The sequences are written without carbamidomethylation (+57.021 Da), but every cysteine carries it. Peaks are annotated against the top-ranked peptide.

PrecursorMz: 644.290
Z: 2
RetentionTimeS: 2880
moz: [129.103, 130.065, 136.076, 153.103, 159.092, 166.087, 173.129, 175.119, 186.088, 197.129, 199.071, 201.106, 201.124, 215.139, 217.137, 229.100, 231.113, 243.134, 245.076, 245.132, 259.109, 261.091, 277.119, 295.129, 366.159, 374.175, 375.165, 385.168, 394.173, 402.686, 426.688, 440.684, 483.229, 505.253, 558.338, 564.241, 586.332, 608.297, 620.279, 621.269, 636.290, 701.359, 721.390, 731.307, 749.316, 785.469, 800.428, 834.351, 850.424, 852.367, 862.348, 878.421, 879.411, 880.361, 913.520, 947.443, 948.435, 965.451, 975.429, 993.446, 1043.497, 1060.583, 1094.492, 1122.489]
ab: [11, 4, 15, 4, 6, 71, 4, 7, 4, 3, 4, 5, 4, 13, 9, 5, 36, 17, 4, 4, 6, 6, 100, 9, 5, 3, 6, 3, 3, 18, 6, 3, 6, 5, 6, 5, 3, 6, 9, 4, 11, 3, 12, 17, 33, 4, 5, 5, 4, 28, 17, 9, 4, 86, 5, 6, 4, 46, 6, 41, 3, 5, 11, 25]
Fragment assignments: {"136.076": "Y immonium", "166.087": "y1", "186.088": "int. GQ", "215.139": "int. IE-CO", "217.137": "int. MI-CO", "243.134": "int. IE", "245.076": "b2", "245.132": "int. MI", "277.119": "y2-H2O", "295.129": "y2", "366.159": "b6-H2O²⁺", "374.175": "int. MIE", "375.165": "b6²⁺", "440.684": "b7²⁺", "505.253": "int. YRGQ", "564.241": "b4", "621.269": "b5", "731.307": "b6-H2O", "749.316": "b6", "852.367": "a7", "862.348": "b7-H2O", "880.361": "b7", "965.451": "a8", "975.429": "b8-H2O", "993.446": "b8", "1043.497": "y8", "1094.492": "a9", "1122.489": "b9"}
Candidates, best first:
1. EDYRGQMIEF (secure, 99%)
Calculated monoisotopic mass: 1286.5601 Da; Cleavages seen: 7 of 9; From protein: Gamma-crystallin D (CRYGD, P07320); Position in protein: 96-105; Species: Homo sapiens; Neutral mass: 1286.565 Da

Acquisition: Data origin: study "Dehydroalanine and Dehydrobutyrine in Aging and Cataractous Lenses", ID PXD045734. Organism of origin: Homo sapiens. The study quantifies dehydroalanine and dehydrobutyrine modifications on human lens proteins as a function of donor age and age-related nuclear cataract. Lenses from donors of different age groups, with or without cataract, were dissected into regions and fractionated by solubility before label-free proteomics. Sample details: material: lens fiber cells; extract: urea-insoluble fraction; lens region: inner nucleus. Protease: trypsin. For these measurements the instrument was Q Exactive and fragmentation was done by HCD.